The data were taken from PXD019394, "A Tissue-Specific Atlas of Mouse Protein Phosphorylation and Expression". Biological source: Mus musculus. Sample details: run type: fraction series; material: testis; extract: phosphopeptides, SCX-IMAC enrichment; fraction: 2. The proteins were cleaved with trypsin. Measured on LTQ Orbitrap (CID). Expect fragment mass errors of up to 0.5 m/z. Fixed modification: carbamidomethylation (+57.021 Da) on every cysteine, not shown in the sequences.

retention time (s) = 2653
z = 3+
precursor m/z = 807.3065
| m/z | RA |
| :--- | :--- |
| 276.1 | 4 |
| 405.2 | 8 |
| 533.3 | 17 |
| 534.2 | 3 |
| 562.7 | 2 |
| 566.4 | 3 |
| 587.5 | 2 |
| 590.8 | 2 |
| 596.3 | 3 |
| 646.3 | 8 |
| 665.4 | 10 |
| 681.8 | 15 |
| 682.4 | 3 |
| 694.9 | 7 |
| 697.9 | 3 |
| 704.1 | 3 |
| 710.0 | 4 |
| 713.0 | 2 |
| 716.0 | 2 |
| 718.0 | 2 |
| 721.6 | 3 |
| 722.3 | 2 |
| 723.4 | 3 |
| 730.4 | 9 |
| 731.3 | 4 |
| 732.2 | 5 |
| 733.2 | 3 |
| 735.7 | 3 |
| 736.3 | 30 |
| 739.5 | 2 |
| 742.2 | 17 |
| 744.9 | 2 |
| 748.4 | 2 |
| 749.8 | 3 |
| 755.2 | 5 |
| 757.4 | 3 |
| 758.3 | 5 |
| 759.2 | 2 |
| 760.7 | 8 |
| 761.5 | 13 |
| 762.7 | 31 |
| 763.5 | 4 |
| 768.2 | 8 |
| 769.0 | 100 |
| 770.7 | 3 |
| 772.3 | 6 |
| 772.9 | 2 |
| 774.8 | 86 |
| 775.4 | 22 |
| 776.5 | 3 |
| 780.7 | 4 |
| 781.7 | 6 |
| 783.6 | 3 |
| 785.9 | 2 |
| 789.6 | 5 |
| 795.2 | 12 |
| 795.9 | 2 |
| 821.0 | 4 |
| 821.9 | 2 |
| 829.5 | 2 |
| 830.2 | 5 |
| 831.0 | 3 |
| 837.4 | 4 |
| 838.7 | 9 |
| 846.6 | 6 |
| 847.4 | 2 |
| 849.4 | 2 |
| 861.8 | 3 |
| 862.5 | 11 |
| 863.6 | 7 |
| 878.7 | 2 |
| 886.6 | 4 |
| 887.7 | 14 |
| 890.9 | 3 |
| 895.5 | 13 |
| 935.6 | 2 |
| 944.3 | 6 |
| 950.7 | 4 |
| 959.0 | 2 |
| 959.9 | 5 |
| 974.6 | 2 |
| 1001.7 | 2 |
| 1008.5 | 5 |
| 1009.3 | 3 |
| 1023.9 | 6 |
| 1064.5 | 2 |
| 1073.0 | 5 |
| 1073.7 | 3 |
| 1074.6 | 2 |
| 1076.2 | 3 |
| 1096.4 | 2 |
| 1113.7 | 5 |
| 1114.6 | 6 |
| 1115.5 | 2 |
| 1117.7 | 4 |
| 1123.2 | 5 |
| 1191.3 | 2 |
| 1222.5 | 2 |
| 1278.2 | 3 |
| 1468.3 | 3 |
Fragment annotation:
y2 +TR 276.1
y3 +E 405.2
y4 +Q 533.3
y5 +I 646.3
y6 +D 761.5
y7 +T 862.5
b10 1191.3
b10^2 596.3
b15^2 887.7
b16^2 +I 944.3
b17^2 +Q 1008.5
b18^2 +E 1073.0
y10-H3PO4^2 566.4
b11-H3PO4^2 590.8
b15-H3PO4^2 838.7
b16-H3PO4^2 895.5
b18-H3PO4^2 1023.9
precursor-H3PO4^3 774.8
y4 iso1 534.2
y7 iso1 863.6
ID: S[Phospho]LHGEFS[Phospho]ASDSS[Phospho]LTDIQETR (confidence 65%); alternatively S[Phospho]LHGEFS[Phospho]ASDS[Phospho]SLTDIQETR (confidence 15%); alternatively SLHGEFSAS[Phospho]DS[Phospho]S[Phospho]LTDIQETR (confidence 10%)
Protein match: Signal-induced proliferation-associated 1-like protein 1 (Sipa1l1, Q8C0T5) | Location: 1618-1637